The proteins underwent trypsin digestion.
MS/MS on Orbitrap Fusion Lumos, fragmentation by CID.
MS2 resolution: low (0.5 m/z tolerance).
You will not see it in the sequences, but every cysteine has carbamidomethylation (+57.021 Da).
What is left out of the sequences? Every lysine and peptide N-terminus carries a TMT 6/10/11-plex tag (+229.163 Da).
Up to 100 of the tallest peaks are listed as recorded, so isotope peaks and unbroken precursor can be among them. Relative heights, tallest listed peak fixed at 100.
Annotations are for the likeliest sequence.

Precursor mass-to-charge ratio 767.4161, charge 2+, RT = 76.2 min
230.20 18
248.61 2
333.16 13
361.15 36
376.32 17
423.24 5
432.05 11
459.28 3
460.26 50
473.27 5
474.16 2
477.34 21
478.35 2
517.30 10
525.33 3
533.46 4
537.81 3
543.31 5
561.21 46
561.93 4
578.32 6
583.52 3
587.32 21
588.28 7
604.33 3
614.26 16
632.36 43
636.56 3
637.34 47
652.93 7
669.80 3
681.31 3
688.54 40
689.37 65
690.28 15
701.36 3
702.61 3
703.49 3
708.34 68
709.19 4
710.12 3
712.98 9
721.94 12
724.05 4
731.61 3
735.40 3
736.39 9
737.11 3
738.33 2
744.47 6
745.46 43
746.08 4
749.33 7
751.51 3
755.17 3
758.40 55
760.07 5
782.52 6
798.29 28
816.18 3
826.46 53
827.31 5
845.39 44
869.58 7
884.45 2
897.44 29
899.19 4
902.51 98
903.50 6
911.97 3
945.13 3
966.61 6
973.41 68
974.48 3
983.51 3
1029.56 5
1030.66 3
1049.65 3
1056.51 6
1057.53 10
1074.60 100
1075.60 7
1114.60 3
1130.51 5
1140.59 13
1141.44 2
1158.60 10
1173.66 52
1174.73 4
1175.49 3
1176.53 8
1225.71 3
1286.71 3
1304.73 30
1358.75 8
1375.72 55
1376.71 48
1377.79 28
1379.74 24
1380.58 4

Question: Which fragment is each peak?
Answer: y1 +K (376.32); y2 +T (477.34); y3 +C (637.34); y4 +A (708.34); y5 +H (845.39); y5++ (423.24); y6 +G (902.51); y7 +A (973.41); y8 +T (1074.60); y8++ (537.81); y9 +V (1173.66); y9++ (587.32); b1 +M (361.15); b2 +V (460.26); b3 +T (561.21); b4 +A (632.36); b5 +G (689.37); b6 +H (826.46); b7 +A (897.44); b8 +C (1057.53); b9 +T (1158.60); y2-H2O (459.28); y6-H2O (884.45); y8-H2O (1056.51); b3-H2O (543.31); b4-H2O (614.26); b9-H2O (1140.59); a1 (333.16); a4 (604.33); a9 (1130.51); precursor-H2O++ (758.40); y2 isotope (478.35); b5 isotope (690.28); y4 isotope (709.19); b6 isotope (827.31); y6 isotope (903.50); y7 isotope (974.48); y8 isotope (1075.60); b9-H2O isotope (1141.44); y9 isotope (1174.73)

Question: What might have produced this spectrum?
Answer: MVTAGHACTK
Posterior probability: 99%

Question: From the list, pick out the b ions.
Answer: b1, b2, b3, b4, b5, b6, b7, b8 and b9.